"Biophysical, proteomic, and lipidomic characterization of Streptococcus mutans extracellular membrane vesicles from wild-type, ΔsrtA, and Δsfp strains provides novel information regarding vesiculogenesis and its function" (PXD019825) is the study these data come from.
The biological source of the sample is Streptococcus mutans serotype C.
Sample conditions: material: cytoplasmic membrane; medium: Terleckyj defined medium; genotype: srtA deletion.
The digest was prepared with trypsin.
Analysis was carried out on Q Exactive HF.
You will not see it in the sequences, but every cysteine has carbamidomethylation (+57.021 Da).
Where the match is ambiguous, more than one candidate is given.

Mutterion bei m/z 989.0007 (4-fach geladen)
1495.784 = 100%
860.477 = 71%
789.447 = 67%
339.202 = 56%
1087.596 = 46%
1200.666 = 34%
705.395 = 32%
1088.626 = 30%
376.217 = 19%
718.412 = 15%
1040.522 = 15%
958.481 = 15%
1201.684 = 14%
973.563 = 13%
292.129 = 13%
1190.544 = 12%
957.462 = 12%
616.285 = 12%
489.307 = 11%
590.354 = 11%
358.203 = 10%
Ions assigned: 376.217 y3, 489.307 y4, 590.354 y5, 718.412 y6, 789.447 y7, 860.477 y8, 973.563 y9, 1087.596 y10, 292.129 b2, 358.203 y3-H2O, 339.202 int(PLQ)
Candidate: QYVNYM[+15.9949]NAQLGIHQTYNTATSPLQLNLAAQTIQTK
Est. probability: 90%
Modifications: oxidation on M6 | Precursor mass error: -1.3 ppm | Backbone bonds with an ion: 9 of 34 | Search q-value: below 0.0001 | From protein: Glucosyltransferase-SI (gtfC, P13470) | Protein's organism: Streptococcus mutans | Observed mass: 3951.974 Da